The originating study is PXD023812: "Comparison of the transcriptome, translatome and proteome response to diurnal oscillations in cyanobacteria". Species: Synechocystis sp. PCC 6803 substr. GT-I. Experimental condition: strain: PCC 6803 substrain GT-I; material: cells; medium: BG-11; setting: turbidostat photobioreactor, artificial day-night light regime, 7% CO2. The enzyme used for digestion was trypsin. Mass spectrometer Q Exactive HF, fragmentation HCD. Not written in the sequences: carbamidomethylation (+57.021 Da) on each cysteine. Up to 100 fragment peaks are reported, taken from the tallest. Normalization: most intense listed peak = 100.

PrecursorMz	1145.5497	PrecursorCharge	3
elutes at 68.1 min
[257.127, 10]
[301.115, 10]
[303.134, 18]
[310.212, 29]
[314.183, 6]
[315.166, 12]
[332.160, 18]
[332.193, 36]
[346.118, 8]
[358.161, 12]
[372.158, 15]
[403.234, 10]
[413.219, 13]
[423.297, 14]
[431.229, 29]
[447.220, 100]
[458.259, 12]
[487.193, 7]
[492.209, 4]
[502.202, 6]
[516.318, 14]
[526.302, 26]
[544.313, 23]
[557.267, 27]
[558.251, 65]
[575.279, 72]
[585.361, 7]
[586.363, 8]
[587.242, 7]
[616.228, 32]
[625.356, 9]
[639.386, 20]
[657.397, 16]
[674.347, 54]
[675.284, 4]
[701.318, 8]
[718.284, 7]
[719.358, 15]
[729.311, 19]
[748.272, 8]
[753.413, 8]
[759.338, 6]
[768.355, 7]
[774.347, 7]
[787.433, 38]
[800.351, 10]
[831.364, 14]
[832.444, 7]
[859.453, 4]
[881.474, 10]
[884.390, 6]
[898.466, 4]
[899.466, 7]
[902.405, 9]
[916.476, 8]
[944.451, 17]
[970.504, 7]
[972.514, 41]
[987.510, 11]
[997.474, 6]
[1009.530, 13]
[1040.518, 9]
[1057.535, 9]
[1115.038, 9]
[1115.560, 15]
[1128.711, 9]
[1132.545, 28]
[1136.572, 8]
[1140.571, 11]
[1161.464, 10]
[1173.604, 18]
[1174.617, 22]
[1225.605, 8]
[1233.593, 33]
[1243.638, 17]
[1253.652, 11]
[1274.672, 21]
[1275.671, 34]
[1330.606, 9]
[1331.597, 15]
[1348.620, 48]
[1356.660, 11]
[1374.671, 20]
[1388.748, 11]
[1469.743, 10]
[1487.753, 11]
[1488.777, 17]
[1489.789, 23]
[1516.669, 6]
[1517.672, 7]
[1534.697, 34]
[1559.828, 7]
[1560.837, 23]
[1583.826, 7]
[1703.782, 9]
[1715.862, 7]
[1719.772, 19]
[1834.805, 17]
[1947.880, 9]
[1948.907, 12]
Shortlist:
1. SFPVILSDGAQQMLLDGQWDTCGQLVQN[Deamidated]QGK (prob. 0.99)
PTMs: deamidation on N28 | Theoretical neutral mass: 3433.6282 Da | Precursor mass error: -0.3 ppm | Species: Synechocystis sp. | Observed mass: 3433.627 Da | Residues the ladder does not order: S1-P3, S7-D8, G17-Q18, G23-Q24, Q29-K31
Ions assigned:
332.193  y3
447.220  y4
575.279  y5
674.347  y6
787.433  y7
972.514  y9
1132.545  y10
1233.593  y11
1348.620  y12
1534.697  y13
1719.772  y15
1834.805  y16
1947.880  y17
332.160  b3
431.229  b4
544.313  b5
657.397  b6
859.453  b8
916.476  b9
987.510  b10
1115.560  b11
1243.638  b12
1374.671  b13
1487.753  b14
1715.862  b16
314.183  y3-H2O
315.166  y3-NH3
558.251  y5-NH3
1330.606  y12-H2O
1331.597  y12-NH3
1516.669  y13-H2O
1517.672  y13-NH3
759.338  y13-NH3(2+)
413.219  b4-H2O
526.302  b5-H2O
639.386  b6-H2O
898.466  b9-H2O
1225.605  b12-H2O
1356.660  b13-H2O
1469.743  b14-H2O
1583.826  b15-NH3
403.234  a4
516.318  a5
257.127  internal QQ
301.115  internal DGQ
310.212  internal PVI
346.118  internal CGQ
423.297  internal PVIL
487.193  internal DGQW
625.356  internal PVILSD